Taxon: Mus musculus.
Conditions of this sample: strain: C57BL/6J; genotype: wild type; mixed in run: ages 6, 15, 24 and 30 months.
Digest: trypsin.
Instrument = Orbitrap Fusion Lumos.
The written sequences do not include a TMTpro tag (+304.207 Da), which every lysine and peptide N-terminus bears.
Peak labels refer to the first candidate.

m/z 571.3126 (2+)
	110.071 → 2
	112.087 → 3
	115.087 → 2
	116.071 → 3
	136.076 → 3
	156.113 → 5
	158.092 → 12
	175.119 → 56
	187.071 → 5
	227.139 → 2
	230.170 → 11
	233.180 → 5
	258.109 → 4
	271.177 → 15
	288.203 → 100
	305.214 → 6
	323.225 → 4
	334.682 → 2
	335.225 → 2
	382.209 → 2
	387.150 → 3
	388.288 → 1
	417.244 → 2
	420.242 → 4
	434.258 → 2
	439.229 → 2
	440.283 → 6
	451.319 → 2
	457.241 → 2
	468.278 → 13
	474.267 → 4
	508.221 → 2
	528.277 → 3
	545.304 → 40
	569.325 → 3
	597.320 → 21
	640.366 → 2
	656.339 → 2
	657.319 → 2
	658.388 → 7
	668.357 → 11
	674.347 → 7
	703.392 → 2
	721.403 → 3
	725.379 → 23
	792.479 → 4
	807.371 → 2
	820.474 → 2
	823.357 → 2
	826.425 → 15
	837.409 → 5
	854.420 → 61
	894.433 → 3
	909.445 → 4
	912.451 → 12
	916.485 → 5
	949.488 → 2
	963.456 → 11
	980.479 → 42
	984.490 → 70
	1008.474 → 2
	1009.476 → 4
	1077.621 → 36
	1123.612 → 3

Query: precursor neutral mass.
1140.611 Da, from (m/z − 1.00728) × 2.

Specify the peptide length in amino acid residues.
Length: 7 residues.

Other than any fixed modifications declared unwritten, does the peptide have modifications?
No, there is none to report.

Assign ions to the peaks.
175.119 = y1, 288.203 = y2, 417.244 = y3, 474.267 = y4, 545.304 = y5, 674.347 = y6, 468.278 = b1, 597.320 = b2, 668.357 = b3, 725.379 = b4, 854.420 = b5, 158.092 = y1-NH3, 271.177 = y2-NH3, 457.241 = y4-NH3, 528.277 = y5-NH3, 656.339 = y6-H2O, 657.319 = y6-NH3, 949.488 = b6-H2O, 440.283 = a1, 569.325 = a2, 640.366 = a3, 826.425 = a5, 187.071 = int(GE), 258.109 = int(EAG), 387.150 = int(EAGE), 112.087 = imm R-NH3, 136.076 = imm Y, 305.214 = tag ion

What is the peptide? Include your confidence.
YEAGEIR
Est. probability: 99%

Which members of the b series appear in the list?
b1, b2, b3, b4 and b5.

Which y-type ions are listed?
y1, y2, y3, y4, y5 and y6.